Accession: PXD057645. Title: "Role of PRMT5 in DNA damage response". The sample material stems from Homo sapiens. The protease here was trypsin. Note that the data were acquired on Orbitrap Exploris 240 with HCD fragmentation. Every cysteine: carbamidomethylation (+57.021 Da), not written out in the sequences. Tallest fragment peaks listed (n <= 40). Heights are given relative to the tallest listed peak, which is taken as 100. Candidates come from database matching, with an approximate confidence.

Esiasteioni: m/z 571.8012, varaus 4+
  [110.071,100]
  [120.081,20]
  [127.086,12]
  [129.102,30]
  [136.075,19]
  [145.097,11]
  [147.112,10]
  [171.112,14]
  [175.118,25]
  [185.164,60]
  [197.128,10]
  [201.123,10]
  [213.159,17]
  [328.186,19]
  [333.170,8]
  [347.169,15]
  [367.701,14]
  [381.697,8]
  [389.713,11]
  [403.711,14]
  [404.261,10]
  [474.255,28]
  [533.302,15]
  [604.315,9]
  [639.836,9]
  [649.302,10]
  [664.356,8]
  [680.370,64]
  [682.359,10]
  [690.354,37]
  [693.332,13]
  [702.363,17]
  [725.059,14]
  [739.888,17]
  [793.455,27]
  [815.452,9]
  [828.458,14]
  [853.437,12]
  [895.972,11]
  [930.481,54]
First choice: [Delta:H(2)C(2)]-TANKDHLVTAYNHLFETKR 80%
Identified fragments: 110.071 = immonium H, 120.081 = immonium F, 136.075 = immonium Y, 171.112 = a2, 175.118 = y1, 185.164 = LV-CO internal, 201.123 = VT internal, 213.159 = LV internal, 347.169 = b6^2, 403.711 = b7^2, 404.261 = y3, 533.302 = y4, 604.315 = y9^2, 639.836 = y10^2, 680.370 = y5, 690.354 = y11^2, 693.332 = b6, 739.888 = y12^2, 793.455 = y6